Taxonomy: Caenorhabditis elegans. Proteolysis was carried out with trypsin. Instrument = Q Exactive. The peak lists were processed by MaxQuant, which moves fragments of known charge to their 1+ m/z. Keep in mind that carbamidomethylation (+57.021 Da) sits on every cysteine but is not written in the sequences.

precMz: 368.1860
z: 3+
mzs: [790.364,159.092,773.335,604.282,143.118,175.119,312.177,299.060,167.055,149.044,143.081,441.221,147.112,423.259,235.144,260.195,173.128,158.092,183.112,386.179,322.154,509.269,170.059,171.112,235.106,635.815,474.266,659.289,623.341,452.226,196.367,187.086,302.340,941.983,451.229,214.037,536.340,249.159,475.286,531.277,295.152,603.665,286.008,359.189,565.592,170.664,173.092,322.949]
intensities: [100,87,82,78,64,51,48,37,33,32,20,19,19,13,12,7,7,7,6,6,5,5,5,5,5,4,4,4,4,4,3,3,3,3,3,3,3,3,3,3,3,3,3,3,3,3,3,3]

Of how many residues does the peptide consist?
Residue count: 9.

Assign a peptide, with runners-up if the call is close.
AAGIWYEHR 99%

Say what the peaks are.
y(1): 175.119
y(2): 312.177
y(3): 441.221
y(4): 604.282
y(5): 790.364
y(6)^2: 452.226
b(2): 143.081
y(1)-NH3: 158.092
y(2)-NH3: 295.152
y(5)-NH3: 773.335
int. GI-CO: 143.118
int. GI: 171.112
imm. W: 159.092

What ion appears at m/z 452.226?
The annotation at m/z 452.226 is y(6)^2, which stands for the last 6 residues (IWYEHR), charge 2+.

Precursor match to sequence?
Compared with the calculated m/z (368.1858), the error amounts to +0.5 ppm.

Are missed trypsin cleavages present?
None.